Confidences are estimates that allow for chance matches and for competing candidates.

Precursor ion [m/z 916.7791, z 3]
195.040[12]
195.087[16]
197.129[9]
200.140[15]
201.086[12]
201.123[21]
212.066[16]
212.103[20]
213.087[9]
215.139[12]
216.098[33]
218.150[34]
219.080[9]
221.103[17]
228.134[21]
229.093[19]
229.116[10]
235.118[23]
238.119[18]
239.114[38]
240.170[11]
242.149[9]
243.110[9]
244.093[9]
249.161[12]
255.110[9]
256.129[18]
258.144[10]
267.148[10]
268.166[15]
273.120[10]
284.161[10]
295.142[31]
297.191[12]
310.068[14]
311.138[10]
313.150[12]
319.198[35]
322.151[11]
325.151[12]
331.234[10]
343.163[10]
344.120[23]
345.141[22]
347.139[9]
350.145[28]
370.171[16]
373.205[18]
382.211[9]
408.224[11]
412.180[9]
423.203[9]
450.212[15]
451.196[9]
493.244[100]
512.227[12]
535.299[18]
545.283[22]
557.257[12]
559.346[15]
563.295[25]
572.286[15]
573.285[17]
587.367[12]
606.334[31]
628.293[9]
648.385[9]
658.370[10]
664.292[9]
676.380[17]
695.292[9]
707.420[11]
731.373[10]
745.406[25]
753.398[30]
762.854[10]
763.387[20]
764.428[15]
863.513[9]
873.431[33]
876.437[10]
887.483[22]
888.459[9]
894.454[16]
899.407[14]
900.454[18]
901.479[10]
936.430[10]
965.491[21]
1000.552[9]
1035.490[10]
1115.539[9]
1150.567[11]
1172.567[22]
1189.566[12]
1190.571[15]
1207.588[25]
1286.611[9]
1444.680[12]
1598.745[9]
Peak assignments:
200.14	y2-H2O
201.12	y2-NH3
212.10	int GPG
216.10	int TN
218.15	y2
219.08	int SM
221.10	b2-H2O
238.12	y4-H2O^2
239.11	b2
243.11	int NAG
255.11	int GTN-H2O
256.13	int TGP
267.15	int FF-CO
268.17	int PGI
273.12	int GTN
295.14	int FF
313.15	int TGPG
319.20	y3
347.14	int C[+71.0371]TA
370.17	int PGTN
373.21	b8-H2O^2
382.21	b8^2
423.20	int QFF
450.21	b5
493.24	y4
535.30	a6
545.28	b6-H2O
563.30	b6
606.33	y5
648.39	a7
658.37	b7-H2O
676.38	b7
745.41	b8-H2O
753.40	y6
762.85	y14-NH3^2
876.44	b9-H2O
894.45	b9
900.45	y7
965.49	b10
1115.54	y9
1150.57	b12
1172.57	y10
1189.57	b13-H2O
1190.57	b13-NH3
1207.59	b13
1286.61	y11
1444.68	y13
1598.75	y15
Proposed sequence: HTGPGILSMANAGPGTNGSQFFIC[+71.0371]TAK, very likely
Modifications: propionamide on C24; Molecular formula: C119H186N34O37S2; Theoretical neutral mass: 2747.3160 Da; Error: -0.2 ppm; Intensity explained: 57%; Bond coverage: 19 of 26; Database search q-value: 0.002; Neutral mass: 2747.315 Da

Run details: The sample was digested using trypsin. Fragmentation technique: HCD.